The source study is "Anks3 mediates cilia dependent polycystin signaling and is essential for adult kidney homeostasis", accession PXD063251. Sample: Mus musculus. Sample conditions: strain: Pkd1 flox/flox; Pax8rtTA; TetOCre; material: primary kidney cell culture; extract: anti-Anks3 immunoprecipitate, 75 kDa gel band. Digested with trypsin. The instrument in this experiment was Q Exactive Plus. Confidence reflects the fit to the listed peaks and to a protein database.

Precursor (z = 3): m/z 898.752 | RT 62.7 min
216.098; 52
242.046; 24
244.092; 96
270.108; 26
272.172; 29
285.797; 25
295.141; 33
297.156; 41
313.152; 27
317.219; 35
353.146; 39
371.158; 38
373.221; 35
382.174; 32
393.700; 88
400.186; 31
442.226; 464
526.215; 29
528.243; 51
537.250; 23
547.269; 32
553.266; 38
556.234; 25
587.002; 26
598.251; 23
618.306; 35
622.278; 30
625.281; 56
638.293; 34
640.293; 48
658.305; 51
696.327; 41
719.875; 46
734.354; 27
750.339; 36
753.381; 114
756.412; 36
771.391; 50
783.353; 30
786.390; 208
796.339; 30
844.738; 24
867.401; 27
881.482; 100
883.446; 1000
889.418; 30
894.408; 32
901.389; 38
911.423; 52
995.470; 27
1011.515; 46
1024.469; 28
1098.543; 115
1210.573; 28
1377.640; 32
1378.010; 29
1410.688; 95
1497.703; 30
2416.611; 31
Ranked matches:
- DQPDGTSLSPAQSPSQSQPPAAC[+71.0371]TPR (confidence 40%)
Neutral mass: 2693.234 Da
Peak identities:
  216.098 a2
  244.092 b2
  270.108 internal PDG
  272.172 y2
  297.156 internal PAQ
  313.152 a3
  371.158 internal PDGT
  373.221 y3
  393.700 y7++
  400.186 internal QSPS
  442.226 y8++
  528.243 internal PSQSQ
  547.269 y4
  618.306 y5
  786.390 y7
  796.339 b8-H2O
  883.446 y8
  901.389 b9
  1011.515 y9
  1098.543 y10
  1410.688 y13
  1497.703 y14